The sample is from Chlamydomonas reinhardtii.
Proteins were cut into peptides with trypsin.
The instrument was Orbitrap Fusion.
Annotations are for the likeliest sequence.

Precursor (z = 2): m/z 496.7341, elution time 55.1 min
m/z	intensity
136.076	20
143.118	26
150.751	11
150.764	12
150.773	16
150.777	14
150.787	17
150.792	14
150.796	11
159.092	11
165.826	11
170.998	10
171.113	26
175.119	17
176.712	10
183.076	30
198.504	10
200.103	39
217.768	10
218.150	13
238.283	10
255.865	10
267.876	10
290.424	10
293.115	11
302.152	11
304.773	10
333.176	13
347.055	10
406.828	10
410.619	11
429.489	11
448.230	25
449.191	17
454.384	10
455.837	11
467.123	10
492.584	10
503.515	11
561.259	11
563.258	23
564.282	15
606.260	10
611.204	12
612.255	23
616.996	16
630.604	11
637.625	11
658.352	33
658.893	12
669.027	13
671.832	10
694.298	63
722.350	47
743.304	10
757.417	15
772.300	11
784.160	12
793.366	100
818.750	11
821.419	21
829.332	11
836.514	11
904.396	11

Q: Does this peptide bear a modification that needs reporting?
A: No, none to report.

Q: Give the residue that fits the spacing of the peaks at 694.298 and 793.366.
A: Gap of 99.068 observed, consistent with residue mass 99.068 for valine (V).

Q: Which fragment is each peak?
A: 159.092 immonium W; 175.119 y1; 183.076 b2-NH3; 200.103 b2; 448.230 y3; 563.258 y4; 694.298 y5; 793.366 y6; 904.396 y7-NH3

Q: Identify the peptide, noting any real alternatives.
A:
1) AQVMDSWR	99%

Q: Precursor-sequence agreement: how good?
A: The m/z calculates to 496.7346, so the error is -0.9 ppm.

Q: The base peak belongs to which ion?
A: Peak at m/z 793.366, assigned y6: the last 6 residues (VMDSWR), charge 1+.